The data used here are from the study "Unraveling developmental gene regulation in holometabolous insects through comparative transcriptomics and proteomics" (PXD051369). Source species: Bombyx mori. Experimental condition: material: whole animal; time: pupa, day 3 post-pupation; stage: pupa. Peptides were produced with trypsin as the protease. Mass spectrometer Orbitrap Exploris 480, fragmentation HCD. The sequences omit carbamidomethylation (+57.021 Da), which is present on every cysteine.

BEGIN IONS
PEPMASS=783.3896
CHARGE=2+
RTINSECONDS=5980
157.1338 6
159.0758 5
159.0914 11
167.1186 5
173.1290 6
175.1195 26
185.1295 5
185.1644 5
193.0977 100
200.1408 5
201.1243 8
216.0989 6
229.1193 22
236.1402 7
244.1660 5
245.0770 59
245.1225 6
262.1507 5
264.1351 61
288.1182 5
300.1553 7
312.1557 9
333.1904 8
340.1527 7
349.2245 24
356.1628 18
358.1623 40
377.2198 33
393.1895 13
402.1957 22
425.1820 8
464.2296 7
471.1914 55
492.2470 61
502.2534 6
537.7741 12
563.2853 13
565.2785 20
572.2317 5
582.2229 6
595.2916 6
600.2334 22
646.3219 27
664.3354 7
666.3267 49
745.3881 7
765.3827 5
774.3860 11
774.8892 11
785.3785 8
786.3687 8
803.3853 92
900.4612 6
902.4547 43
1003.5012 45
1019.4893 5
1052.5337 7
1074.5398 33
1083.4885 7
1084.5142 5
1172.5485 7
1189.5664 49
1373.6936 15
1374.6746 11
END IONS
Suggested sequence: no confident match